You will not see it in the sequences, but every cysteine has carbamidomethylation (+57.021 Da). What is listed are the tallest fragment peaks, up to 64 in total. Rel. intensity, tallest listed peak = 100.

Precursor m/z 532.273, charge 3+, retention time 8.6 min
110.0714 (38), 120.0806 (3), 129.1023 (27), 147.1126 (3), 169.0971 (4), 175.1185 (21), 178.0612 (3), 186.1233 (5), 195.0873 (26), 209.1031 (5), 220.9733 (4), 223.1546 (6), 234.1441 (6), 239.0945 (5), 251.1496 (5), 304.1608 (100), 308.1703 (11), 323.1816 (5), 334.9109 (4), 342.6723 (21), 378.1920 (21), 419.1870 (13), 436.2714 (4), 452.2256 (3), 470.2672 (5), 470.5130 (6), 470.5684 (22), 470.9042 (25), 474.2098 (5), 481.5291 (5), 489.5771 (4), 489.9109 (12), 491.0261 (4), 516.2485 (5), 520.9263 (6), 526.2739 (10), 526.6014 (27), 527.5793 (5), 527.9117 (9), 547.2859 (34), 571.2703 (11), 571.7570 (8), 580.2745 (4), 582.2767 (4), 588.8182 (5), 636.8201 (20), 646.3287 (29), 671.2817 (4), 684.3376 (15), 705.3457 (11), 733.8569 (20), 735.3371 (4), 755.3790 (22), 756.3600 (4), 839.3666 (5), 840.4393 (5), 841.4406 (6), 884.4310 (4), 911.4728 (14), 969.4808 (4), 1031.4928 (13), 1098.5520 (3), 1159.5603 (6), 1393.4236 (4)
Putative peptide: KGHIQFEAHKDER - 99%
Calculated mass: 1593.8012 Da
Share of listed intensity explained: 80%
Cleavages seen: 12 of 12
From protein: Histone-lysine N-methyltransferase, H3 lysine-36 specific (NSD1, Q96L73)
Labelled peaks:
ion	m/z
imm H	110.0714
imm F	120.0806
b2-NH3	169.0971
y1	175.1185
b2	186.1233
int. GH	195.0873
int. AH	209.1031
int. HI-CO	223.1546
int. HI	251.1496
y2	304.1608
int. GHI	308.1703
b3	323.1816
y5(2+)	342.6723
y6(2+)	378.1920
y3	419.1870
b4	436.2714
int. AHKD	452.2256
y11(3+)	470.5684
y11(3+) M+1	470.9042
y12(3+)	489.5771
y8(2+)	516.2485
precursor-H2O(3+)	526.2739
precursor-NH3(3+)	526.6014
y4	547.2859
y9-H2O(2+)	571.2703
y9-NH3(2+)	571.7570
y9(2+)	580.2745
b10(2+)	588.8182
y10(2+)	636.8201
b11(2+)	646.3287
y5	684.3376
y11(2+)	705.3457
y12(2+)	733.8569
y6	755.3790
b7	840.4393
y7	884.4310
b8	911.4728
y8	1031.4928
y9	1159.5603

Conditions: The sample analysed here came from Homo sapiens. Sample conditions: method: label-free. The proteins underwent trypsin digestion. Spectra were acquired by HCD fragmentation.